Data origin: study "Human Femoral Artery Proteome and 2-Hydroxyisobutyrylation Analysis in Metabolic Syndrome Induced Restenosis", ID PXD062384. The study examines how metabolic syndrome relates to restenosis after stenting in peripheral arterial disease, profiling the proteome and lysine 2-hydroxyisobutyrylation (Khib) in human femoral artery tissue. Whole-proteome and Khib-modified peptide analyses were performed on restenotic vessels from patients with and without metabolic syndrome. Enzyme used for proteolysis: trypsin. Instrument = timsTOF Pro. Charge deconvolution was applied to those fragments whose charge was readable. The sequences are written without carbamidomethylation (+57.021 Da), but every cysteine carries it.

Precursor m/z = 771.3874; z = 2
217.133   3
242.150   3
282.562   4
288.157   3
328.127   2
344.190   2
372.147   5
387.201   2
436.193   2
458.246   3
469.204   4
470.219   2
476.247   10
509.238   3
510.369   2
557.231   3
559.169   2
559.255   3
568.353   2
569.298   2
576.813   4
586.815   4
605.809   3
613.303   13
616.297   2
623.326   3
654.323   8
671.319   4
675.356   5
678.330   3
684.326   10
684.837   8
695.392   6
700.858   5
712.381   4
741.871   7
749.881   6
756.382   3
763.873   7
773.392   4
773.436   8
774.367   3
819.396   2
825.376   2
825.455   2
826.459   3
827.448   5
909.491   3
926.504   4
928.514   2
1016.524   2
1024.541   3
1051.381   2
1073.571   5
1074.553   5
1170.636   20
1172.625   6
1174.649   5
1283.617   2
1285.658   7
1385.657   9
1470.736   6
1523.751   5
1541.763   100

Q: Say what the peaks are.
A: y(3)-17 (288.157) | b(4) (372.147) | b(5) (469.204) | y(5) (476.247) | y(11)-18^2+ (576.813) | y(6) (613.303) | int PFTIVH (695.392) | y(7) (712.381) | y(8) (825.455) | y(9)-17 (909.491) | y(9) (926.504) | y(10) (1073.571) | y(11) (1170.636) | y(12) (1285.658) | y(14) (1470.736) | parent (1541.763)

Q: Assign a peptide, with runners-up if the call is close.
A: AANDPFTIVHGNTGK (very high)

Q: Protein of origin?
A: Lymphocyte antigen 75 (LY75, O60449), residues 31 to 45.

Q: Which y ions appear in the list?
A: y5, y6, y7, y8, y9, y10, y11, y12 and y14.

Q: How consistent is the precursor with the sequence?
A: Error -2.0 ppm vs. calculated m/z 771.3890.